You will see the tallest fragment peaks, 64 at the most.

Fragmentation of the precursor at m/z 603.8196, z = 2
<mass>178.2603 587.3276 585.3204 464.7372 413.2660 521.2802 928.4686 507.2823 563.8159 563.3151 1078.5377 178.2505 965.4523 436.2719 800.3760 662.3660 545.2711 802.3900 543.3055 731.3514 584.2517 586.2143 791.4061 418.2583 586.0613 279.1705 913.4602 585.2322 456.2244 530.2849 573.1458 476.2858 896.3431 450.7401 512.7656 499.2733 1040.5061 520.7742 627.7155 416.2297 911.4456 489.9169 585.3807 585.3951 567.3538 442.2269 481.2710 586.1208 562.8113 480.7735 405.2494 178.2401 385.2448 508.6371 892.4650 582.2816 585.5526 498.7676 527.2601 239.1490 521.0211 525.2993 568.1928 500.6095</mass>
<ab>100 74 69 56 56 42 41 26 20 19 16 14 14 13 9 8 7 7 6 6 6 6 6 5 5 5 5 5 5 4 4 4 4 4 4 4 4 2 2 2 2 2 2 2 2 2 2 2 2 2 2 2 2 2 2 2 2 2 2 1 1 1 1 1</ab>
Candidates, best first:
1. KLYAWEHIF, very high, 99%
Monoisotopic mass: 1205.6233 Da
Bonds covered: 8 of 8
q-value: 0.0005
Source protein: ATP-binding cassette sub-family C member 9 (ABCC9, O60706)
Residues: 506-514
Protein's organism: Homo sapiens
Neutral mass: 1205.625 Da
Peak labels: b7 2+ at 464.7372, b8 2+ at 521.2802, b7 at 928.4686, y8 at 1078.5377, y7 at 965.4523, b5 at 662.3660, y4 at 545.2711, y6 at 802.3900, y5 at 731.3514, b6 at 791.4061, y2 at 279.1705, b7-NH3 2+ at 456.2244, b4 at 476.2858, b8-NH3 2+ at 512.7656, y3 at 416.2297, b7-NH3 at 911.4456, b3 at 405.2494, y4-H2O at 527.2601

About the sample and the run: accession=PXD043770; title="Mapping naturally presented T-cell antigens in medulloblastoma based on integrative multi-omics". The sample material stems from Homo sapiens. Sample conditions: material: brain tumor tissue; clinical group: medulloblastoma; extract: HLA class I immunoprecipitation (W6/32). Sample preparation did not include digestion with a protease. Instrument: Orbitrap Fusion Lumos, CID.